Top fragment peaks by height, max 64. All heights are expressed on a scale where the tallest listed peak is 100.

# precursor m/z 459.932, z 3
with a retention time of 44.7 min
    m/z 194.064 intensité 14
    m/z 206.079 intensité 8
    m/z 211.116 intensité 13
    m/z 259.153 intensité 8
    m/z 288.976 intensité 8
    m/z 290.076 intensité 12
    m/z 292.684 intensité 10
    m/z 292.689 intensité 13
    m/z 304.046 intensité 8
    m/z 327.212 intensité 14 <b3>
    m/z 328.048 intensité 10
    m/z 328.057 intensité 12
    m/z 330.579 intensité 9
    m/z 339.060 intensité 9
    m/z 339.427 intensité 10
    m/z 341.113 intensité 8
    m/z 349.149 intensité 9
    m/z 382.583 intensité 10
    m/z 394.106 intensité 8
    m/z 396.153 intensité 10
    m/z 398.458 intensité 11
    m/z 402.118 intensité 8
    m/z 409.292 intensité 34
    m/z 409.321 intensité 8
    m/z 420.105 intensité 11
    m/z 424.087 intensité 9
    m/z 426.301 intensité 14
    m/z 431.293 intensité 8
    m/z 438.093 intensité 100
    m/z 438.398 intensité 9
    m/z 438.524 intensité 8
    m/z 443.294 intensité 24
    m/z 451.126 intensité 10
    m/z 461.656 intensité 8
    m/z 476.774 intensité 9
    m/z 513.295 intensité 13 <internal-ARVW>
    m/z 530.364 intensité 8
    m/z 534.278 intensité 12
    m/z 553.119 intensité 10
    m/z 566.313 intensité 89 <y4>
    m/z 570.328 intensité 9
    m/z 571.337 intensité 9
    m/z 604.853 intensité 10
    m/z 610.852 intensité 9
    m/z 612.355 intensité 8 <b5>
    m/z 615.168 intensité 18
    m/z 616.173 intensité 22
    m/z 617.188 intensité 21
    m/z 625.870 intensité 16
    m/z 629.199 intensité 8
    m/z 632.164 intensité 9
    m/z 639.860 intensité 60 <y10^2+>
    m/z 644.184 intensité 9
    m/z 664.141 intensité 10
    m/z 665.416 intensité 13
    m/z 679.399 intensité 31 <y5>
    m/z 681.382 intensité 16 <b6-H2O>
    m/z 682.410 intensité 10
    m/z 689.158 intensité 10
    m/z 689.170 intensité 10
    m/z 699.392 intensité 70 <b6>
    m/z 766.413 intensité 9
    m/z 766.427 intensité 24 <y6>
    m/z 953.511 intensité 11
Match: VARVWSLMRFL
Conf.: 99%
Modifications: none; Formula: C65H104N18O13S; Monoisotopic mass: 1376.7751 Da; Intensity explained: 32%; Bonds covered: 5 of 10; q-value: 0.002; Source protein: MICOS complex subunit MIC13 (Micos13, Q8R404); Location: 2-12; Measured neutral mass: 1376.774 Da

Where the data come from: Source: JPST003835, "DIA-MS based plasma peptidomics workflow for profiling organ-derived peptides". In terms of species, the sample is from Mus musculus. Experimental condition: material: kidney; extract: endogenous peptide extract. Data were acquired on peptides that had not been treated with a protease. The peptides were measured on timsTOF HT.